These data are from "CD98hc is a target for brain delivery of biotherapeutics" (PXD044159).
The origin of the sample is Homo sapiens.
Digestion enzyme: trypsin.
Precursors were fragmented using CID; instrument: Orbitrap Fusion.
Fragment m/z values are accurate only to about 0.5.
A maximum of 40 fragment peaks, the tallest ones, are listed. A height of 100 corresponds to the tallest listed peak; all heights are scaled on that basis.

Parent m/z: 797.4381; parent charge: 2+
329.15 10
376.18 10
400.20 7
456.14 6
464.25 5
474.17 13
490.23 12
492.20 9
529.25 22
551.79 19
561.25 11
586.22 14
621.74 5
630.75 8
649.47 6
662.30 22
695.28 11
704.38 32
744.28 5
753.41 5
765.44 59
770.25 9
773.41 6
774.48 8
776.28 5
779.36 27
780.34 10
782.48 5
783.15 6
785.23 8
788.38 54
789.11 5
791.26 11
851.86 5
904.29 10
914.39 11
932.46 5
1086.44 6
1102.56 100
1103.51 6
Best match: SVFGTPTLETANK(tmt) [almost certain, 99%]
Error: +0.2 ppm
Marked peaks: 376.18 = y1+ | 464.25 = a5+ | 474.17 = b5-H2O+ | 490.23 = y2+ | 492.20 = b5+ | 551.79 = y8++ | 561.25 = y3+ | 621.74 = y10-H2O++ | 630.75 = y10++ | 662.30 = y4+ | 695.28 = y11-H2O++ | 704.38 = y11++ | 773.41 = y5-H2O+ | 774.48 = y5-NH3+ | 785.23 = b8-H2O+ | 788.38 = parent-H2O++ | 791.26 = y5+ | 904.29 = y6+ or a9+ | 914.39 = b9-H2O+ | 932.46 = b9+ | 1086.44 = b11-H2O+ | 1102.56 = y8+ | 1103.51 = y8+ iso1